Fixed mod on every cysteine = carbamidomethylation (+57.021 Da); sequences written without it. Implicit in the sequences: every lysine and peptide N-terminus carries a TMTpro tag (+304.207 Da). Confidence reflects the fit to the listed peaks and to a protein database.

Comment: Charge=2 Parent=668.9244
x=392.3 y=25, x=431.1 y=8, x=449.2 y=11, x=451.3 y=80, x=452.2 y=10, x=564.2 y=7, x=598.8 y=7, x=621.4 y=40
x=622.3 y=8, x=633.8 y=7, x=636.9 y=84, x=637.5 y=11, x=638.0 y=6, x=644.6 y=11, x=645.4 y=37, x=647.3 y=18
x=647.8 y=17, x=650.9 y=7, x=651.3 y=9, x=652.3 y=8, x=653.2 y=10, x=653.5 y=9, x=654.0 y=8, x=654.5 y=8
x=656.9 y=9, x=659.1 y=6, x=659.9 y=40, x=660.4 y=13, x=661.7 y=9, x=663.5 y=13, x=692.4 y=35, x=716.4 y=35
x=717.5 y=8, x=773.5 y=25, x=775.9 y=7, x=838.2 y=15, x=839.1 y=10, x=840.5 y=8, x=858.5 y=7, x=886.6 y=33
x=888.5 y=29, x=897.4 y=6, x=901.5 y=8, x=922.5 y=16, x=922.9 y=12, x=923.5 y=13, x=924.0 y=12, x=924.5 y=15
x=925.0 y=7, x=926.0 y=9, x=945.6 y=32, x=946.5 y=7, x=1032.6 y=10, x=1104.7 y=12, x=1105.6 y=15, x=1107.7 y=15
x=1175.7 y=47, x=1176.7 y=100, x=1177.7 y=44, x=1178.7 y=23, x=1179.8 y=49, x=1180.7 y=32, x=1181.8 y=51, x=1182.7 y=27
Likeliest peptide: SGPVAGIK, probability 99%
Formula: C48[13C]14H107N11[15N]4O16; Calculated monoisotopic mass: 1335.8371 Da; Error: -2.2 ppm; Share of listed intensity explained: 35%; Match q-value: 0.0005; Neutral mass: 1335.834 Da; Residues the ladder does not order: P3-V4
Fragment ions:
b1 392.3
b2 449.2
y1 451.3
y1 isotope 452.2
y3 621.4
y3 isotope 622.3
b4 645.4
prec-H2O 2+ 659.9
y4 692.4
b5 716.4
b5 isotope 717.5
b6 773.5
a7 858.5
b7 886.6
y6 888.5
y7 945.6
y7 isotope 946.5

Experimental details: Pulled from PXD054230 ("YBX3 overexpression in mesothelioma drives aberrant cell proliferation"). Origin (species): Homo sapiens. Conditions of this sample: material: cultured cells; mixed conditions: mesothelioma patient-derived cell lines 7T, 8T, 13T and healthy primary control cells. The protease here was trypsin. Precursors were fragmented using CID; instrument: Orbitrap Fusion Lumos. MS2 resolution: low (0.5 m/z tolerance).